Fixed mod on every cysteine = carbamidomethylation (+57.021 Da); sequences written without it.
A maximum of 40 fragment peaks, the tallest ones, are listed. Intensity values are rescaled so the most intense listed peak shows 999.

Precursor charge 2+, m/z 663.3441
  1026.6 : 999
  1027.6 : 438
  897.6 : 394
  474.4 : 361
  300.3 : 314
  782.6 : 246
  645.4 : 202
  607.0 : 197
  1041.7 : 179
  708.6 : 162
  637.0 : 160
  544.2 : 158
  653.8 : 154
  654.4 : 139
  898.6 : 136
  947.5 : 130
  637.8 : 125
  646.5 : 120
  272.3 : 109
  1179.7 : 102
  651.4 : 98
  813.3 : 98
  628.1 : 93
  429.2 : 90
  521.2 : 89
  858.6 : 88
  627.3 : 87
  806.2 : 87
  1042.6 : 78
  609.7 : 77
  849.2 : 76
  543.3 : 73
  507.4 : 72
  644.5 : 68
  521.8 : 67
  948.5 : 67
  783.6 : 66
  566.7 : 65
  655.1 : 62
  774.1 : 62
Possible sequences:
#1 LWEDPYYLVK, probability 0.99
Modified residues: none
Calculated monoisotopic mass: 1324.6703 Da
Backbone bonds with an ion: 5 of 9
Protein: Cytoplasmic dynein 2 heavy chain 1 (Dync2h1, Q45VK7)
Protein positions: 272-281
Neutral mass: 1324.674 Da
Interpreted peaks:
1026.6 → y(8)+
1027.6 → y(8)+ 13C
897.6 → y(7)+
300.3 → b(2)+
782.6 → y(6)+
607.0 → y(9)++
544.2 → b(4)+
654.4 → precursor-H2O++
898.6 → y(7)+ 13C
272.3 → a(2)+
1179.7 → b(9)+
429.2 → b(3)+
783.6 → y(6)+ 13C
655.1 → precursor-NH3++

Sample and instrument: Organism(s): Mus musculus. Proteolysis: trypsin. Spectra were acquired by CID fragmentation; the instrument was LTQ Orbitrap. Low-resolution MS/MS; allow 0.5 m/z on fragment masses.